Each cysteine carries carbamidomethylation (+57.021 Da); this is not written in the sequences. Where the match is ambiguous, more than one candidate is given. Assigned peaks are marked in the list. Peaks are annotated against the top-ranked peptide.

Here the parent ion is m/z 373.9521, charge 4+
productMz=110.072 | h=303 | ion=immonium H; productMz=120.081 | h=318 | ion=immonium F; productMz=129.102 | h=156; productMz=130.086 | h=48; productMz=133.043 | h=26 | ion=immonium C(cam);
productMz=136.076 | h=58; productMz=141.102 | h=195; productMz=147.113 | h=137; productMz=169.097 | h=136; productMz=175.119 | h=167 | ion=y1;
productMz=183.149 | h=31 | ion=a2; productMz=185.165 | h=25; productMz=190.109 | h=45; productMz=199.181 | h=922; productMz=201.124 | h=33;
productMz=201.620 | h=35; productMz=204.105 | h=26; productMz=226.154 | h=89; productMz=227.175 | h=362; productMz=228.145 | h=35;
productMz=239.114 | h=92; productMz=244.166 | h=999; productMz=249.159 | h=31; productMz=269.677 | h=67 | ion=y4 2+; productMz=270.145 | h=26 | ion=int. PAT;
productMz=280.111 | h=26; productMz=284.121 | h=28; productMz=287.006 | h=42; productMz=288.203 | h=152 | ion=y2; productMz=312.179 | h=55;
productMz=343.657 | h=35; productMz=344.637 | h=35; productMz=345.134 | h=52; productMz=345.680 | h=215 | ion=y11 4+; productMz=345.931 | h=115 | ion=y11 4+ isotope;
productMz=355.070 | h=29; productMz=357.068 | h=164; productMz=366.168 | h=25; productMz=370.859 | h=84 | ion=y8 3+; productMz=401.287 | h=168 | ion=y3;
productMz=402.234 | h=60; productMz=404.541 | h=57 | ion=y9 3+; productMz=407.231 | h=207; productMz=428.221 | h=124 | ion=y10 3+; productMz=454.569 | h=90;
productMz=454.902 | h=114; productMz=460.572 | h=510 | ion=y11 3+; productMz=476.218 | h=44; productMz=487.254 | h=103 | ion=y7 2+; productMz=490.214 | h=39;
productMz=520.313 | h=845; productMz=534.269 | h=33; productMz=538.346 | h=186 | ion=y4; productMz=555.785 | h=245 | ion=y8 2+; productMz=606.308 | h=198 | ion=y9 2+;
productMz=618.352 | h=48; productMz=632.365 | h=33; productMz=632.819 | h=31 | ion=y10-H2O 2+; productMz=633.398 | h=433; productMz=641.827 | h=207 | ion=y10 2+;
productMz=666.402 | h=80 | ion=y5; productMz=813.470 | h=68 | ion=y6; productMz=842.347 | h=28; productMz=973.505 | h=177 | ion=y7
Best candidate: LPATHCFQHLLR 0.99
PTMs: only the fixed ones | Calculated mass: 1491.7769 Da | Error: +1.6 ppm | Matched intensity: 38% | Order not shown by the fragments: none

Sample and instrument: Species: Homo sapiens. Sample conditions: material: glioblastoma cell line cells. Fragmentation mode: HCD.